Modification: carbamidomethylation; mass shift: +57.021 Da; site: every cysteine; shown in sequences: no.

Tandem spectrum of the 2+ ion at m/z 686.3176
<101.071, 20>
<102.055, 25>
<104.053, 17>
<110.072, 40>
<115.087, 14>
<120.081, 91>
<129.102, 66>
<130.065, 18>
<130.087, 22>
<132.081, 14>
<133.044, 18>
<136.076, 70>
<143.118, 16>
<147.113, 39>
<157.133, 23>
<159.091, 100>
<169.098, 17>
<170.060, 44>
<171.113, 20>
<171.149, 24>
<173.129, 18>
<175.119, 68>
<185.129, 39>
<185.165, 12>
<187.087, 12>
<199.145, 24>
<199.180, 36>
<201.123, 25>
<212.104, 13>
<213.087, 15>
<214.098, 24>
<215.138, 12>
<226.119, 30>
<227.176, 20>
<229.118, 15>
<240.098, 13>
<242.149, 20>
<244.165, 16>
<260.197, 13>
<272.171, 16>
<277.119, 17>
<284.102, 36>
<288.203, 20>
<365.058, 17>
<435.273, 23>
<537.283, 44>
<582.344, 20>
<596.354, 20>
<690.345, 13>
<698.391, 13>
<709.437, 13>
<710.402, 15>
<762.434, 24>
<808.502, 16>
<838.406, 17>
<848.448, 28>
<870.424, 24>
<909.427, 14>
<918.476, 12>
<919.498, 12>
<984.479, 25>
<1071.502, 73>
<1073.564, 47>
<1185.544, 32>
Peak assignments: y1 +R (175.119), y2 +I (288.203), y3 +F (435.273), y4 +F (582.344), y5 +Q (710.402), y6 +C (870.424), y7 +N (984.479), y8 +S (1071.502), y9 +N (1185.544), b2-NH3 (284.102), immonium Q (101.071), immonium F (120.081), immonium C(cam) (133.044), immonium W (159.091)
Suggested sequence: WNSNCQFFIR
Confidence: 99%
Alternative assignments: n/a
Formula: C62H86N18O16S; Theoretical neutral mass: 1370.6190 Da; Matched intensity: 33%; Backbone bonds with an ion: 9 of 9; Species: Homo sapiens; Neutral mass: 1370.621 Da; Residues whose order the peaks leave open: none

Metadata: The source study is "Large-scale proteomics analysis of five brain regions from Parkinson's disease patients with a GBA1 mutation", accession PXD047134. Sample species: Homo sapiens. Experimental condition: material: brain tissue; clinical group: idiopathic Parkinson's disease. Digestion protease: trypsin. Spectra were acquired by HCD fragmentation; the instrument was Q Exactive HF.